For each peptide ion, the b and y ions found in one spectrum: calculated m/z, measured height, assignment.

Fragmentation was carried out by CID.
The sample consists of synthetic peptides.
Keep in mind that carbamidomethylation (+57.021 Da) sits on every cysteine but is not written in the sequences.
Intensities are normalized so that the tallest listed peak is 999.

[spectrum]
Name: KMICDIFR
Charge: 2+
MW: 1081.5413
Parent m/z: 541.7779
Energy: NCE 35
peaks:
533.257, 999 b4
954.454, 859 y7
823.413, 796 y6
710.329, 448 y5
435.271, 318 y3
648.284, 198 b5
550.298, 93 y4
477.730, 68 y7^2+
908.437, 63 b7
373.227, 54 b3
322.187, 50 y2
260.143, 43 b2
175.119, 43 y1
761.368, 36 b6
412.210, 30 y6^2+
454.722, 19 b7^2+
381.188, 7 b6^2+
324.646, 4 b5^2+
267.132, 4 b4^2+

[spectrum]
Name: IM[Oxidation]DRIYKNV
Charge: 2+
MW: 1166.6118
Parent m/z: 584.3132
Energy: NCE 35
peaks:
525.774, 999 b8^2+
936.497, 937 b7
468.752, 753 b7^2+
808.402, 597 b6
232.129, 275 y2
527.771, 169 y8^2+
645.339, 169 b5
360.224, 128 y3
792.473, 128 y6
523.287, 122 y4
907.500, 112 y7
376.154, 85 b3
532.255, 47 b4
261.127, 38 b2
396.740, 37 y6^2+
454.253, 27 y7^2+
636.372, 20 y5
1054.535, 7 y8
323.173, 7 b5^2+
404.705, 5 b6^2+
262.147, 4 y4^2+
1050.540, 2 b8

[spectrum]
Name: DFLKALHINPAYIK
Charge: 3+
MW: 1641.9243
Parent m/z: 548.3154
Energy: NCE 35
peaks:
634.380, 999 y11^2+
591.350, 764 y5
705.393, 718 y6
690.922, 603 y12^2+
692.375, 489 b12^2+
413.235, 476 b7^2+
825.462, 397 b7
818.477, 397 y7
263.103, 321 b2
526.798, 264 b9^2+
570.332, 215 y10^2+
469.777, 206 b8^2+
748.917, 185 b13^2+
610.843, 180 b11^2+
478.272, 177 y8^2+
688.403, 171 b6
376.187, 146 b3
504.282, 99 b4
423.260, 75 y3
409.742, 63 y7^2+
575.319, 61 b5
575.324, 61 b10^2+
534.814, 58 y9^2+
955.536, 45 y8
260.197, 42 y2
296.179, 39 y5^2+
494.297, 30 y4
1052.589, 30 b9
938.546, 26 b8
1068.620, 16 y9
1139.657, 14 y10
764.456, 13 y13^2+
212.134, 11 y3^2+
353.200, 10 y6^2+
1383.742, 7 b12
344.705, 6 b6^2+
1220.679, 5 b11
1149.641, 1 b10
288.163, 1 b5^2+

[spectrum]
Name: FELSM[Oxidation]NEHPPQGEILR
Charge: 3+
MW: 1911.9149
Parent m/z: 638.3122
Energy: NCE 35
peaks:
818.909, 999 y14^2+
762.367, 482 y13^2+
277.118, 155 b2
455.261, 97 y8^2+
718.851, 92 y12^2+
883.431, 67 y15^2+
523.791, 47 y9^2+
909.515, 36 y8
645.333, 34 y11^2+
390.202, 29 b3
1004.414, 21 b8
588.312, 18 y10^2+
812.462, 14 y7
587.351, 13 y5
624.270, 10 b5
477.234, 7 b4
867.355, 7 b7
406.735, 6 y7^2+
551.237, 5 b9^2+
502.711, 5 b8^2+
756.825, 5 b13^2+
401.287, 4 y3
1046.574, 4 y9
663.793, 4 b11^2+
599.763, 4 b10^2+
813.367, 3 b14^2+
738.313, 3 b6
530.330, 3 y4
869.909, 3 b15^2+
715.410, 3 y6
692.304, 3 b12^2+
1101.467, 1 b9
201.147, 1 y3^2+
288.203, 1 y2
358.208, 1 y6^2+
294.179, 1 y5^2+
1436.695, 1 y12

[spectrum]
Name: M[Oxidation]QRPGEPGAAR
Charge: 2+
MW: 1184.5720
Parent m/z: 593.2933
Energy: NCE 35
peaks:
471.267, 999 y5
715.319, 651 b6
754.384, 401 y8
432.202, 98 b3
1011.468, 84 b10
276.101, 35 b2
470.719, 33 b9^2+
506.237, 29 b10^2+
940.431, 28 b9
175.119, 23 y1
435.200, 23 b8^2+
657.331, 20 y7
869.393, 20 b8
455.746, 19 y9^2+
317.193, 15 y3
406.690, 9 b7^2+
246.156, 7 y2
358.163, 6 b6^2+
1038.544, 3 y10
600.310, 3 y6
374.215, 2 y4
293.642, 2 b5^2+

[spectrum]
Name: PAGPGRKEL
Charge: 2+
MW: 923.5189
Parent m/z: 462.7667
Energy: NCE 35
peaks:
378.722, 999 y7^2+
756.436, 591 y7
397.219, 578 b8^2+
414.240, 555 y8^2+
699.415, 232 y6
169.097, 189 b2
827.473, 162 y8
389.239, 111 y3
226.119, 109 b3
332.698, 103 b7^2+
350.211, 103 y6^2+
664.389, 93 b7
536.294, 50 b6
602.362, 34 y5
793.432, 19 b8
261.145, 12 y2
323.171, 12 b4
545.341, 11 y4
301.685, 5 y5^2+
380.193, 4 b5
273.174, 4 y4^2+
132.102, 3 y1

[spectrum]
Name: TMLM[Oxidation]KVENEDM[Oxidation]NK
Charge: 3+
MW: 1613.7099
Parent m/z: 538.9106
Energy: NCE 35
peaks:
691.818, 999 y11^2+
233.095, 231 b2
635.276, 195 y10^2+
425.214, 97 b7^2+
757.338, 63 y12^2+
523.218, 52 y4
561.758, 49 y9^2+
766.304, 41 y6
482.236, 35 b8^2+
408.191, 33 y3
652.261, 30 y5
346.180, 26 b3
448.177, 25 y7^2+
493.215, 21 b4
963.464, 18 b8
604.270, 16 b10^2+
720.378, 16 b6
261.156, 14 y2
895.346, 14 y7
383.655, 13 y6^2+
262.113, 13 y4^2+
849.421, 12 b7
546.757, 11 b9^2+
734.809, 10 b12^2+
621.310, 8 b5
994.415, 8 y8
677.788, 5 b11^2+
326.634, 5 y5^2+
1122.510, 4 y9
311.159, 3 b5^2+
204.599, 1 y3^2+
1092.506, 1 b9